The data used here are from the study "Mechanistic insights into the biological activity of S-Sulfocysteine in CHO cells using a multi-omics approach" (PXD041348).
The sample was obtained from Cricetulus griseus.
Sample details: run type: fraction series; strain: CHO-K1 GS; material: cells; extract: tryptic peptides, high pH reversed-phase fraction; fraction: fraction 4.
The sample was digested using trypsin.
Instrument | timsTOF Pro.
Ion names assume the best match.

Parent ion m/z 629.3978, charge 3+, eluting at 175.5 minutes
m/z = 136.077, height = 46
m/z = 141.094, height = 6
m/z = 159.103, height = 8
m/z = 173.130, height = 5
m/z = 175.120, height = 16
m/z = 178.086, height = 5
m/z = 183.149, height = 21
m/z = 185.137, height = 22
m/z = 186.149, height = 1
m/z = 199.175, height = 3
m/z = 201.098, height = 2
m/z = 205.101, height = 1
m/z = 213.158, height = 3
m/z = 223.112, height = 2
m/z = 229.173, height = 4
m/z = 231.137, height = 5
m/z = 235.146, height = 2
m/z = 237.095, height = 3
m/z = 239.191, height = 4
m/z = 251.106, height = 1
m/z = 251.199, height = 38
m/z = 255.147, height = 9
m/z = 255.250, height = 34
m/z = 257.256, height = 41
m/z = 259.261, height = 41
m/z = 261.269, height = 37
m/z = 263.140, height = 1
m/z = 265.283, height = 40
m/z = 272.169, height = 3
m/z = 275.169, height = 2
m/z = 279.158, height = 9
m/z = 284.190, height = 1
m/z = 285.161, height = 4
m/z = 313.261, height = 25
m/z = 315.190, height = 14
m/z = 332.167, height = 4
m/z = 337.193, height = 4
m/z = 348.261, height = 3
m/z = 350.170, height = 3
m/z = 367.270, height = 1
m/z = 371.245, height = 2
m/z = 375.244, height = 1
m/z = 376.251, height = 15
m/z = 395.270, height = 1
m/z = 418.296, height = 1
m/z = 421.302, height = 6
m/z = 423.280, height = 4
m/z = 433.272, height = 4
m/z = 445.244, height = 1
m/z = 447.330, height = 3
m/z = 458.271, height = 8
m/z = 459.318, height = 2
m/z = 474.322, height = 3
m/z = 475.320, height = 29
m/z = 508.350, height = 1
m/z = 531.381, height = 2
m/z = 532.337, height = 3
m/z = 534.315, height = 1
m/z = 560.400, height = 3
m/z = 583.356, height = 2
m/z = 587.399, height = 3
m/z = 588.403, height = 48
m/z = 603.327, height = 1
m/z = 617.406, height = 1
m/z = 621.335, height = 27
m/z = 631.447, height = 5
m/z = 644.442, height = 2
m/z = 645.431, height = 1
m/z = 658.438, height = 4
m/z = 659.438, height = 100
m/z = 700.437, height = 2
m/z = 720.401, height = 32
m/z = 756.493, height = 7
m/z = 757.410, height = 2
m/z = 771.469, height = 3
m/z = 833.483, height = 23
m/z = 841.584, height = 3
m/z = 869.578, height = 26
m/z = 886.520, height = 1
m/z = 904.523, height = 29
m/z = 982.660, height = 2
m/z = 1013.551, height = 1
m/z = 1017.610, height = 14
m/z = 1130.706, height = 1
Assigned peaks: 175.120 y1 +R, 272.169 y2 +P, 458.271 y4 +SV, 621.335 y5 +Y, 720.401 y6 +V, 833.483 y7 +L, 904.523 y8 +A, 1017.610 y9 +I, 376.251 b1 +[TMTpro]-A, 475.320 b2 +V, 588.403 b3 +L, 659.438 b4 +A, 756.493 b5 +P, 869.578 b6 +L, 982.660 b7 +I, 255.147 y2-NH3, 603.327 y5-H2O, 886.520 y8-H2O, 447.330 a2, 631.447 a4, 841.584 a6, 213.158 int. VL, 235.146 int. VY-CO, 263.140 int. VY, 350.170 int. VYS, 508.350 int. PLIAL, 136.077 immonium Y
Proposed peptide: [TMTpro]-AVLAPLIALVYSVPR [firm]
Modified residues: a TMTpro tag on the N-terminus
Calculated mass: 1885.1725 Da
Explained intensity: 51%
Bond coverage: 13 of 14
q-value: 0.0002
Source protein: Thioredoxin-related transmembrane protein 2 (Tmx2, G3HRH4)
Measured neutral mass: 1885.172 Da
Order not shown by the fragments: S12-V13